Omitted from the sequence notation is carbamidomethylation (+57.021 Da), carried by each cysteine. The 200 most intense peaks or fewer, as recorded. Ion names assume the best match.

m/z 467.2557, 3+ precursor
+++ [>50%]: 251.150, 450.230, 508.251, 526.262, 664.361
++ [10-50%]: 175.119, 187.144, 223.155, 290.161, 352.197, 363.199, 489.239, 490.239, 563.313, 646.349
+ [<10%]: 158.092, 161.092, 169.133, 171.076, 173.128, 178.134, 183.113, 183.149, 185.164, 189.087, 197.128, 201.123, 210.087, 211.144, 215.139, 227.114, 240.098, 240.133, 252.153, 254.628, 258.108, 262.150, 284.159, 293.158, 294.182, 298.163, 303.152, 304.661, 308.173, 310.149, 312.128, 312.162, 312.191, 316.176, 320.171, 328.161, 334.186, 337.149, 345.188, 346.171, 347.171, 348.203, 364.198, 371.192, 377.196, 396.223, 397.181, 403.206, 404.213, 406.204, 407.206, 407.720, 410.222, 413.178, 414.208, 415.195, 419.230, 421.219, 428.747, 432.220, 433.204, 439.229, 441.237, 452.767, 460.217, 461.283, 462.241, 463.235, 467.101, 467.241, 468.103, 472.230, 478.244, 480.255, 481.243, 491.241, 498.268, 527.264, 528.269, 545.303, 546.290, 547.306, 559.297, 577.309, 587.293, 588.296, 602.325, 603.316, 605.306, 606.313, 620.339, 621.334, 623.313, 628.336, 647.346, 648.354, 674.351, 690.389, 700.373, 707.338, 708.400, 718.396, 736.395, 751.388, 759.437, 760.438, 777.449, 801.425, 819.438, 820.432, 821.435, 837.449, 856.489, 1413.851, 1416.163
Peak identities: 158.092 -> y_1-NH3 | 161.092 -> internal TS-CO | 171.076 -> internal TS-H2O | 173.128 -> internal LS-CO | 175.119 -> y_1 | 183.113 -> internal LS-H2O | 183.149 -> internal PL-CO | 187.144 -> internal LT-CO | 189.087 -> internal TS | 197.128 -> internal LT-H2O | 201.123 -> internal LS | 211.144 -> internal PL | 215.139 -> internal LT | 223.155 -> a_2 | 251.150 -> b_2 | 252.153 -> b_2 isotope | 254.628 -> b_5-H2O++ | 262.150 -> y_2 | 294.182 -> internal PLT-H2O | 303.152 -> b_6-H2O++ | 312.162 -> b_6++ | 312.191 -> internal PLT | 334.186 -> b_3-H2O | 345.188 -> y_3-H2O | 346.171 -> y_3-NH3 | 347.171 -> y_3-NH3 isotope | 352.197 -> b_3 | 363.199 -> y_3 | 364.198 -> y_3 isotope | 410.222 -> b_8-H2O++ | 419.230 -> b_8++ | 421.219 -> b_4-H2O | 428.747 -> y_8-H2O++ | 432.220 -> y_4-H2O | 433.204 -> y_4-NH3 | 439.229 -> b_4 | 450.230 -> y_4 | 498.268 -> a_5 | 508.251 -> b_5-H2O | 526.262 -> b_5 | 527.264 -> b_5 isotope | 545.303 -> y_5-H2O | 546.290 -> y_5-NH3 | 563.313 -> y_5 | 605.306 -> b_6-H2O | 606.313 -> b_6-H2O isotope | 623.313 -> b_6 | 646.349 -> y_6-H2O | 664.361 -> y_6 | 708.400 -> a_7 | 736.395 -> b_7 | 759.437 -> y_7-H2O | 760.438 -> y_7-H2O isotope | 777.449 -> y_7 | 819.438 -> b_8-H2O | 837.449 -> b_8 | 856.489 -> y_8-H2O
Possible peptides:
- HLTSSPLTLSTSR, tentative
- HLTSSPITLSTSR, tentative
Mass alone cannot separate the I and L versions.

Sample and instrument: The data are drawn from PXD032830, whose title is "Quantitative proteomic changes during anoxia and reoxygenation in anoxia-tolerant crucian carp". The sample was digested using trypsin. Tandem mass spectra were obtained on Q Exactive.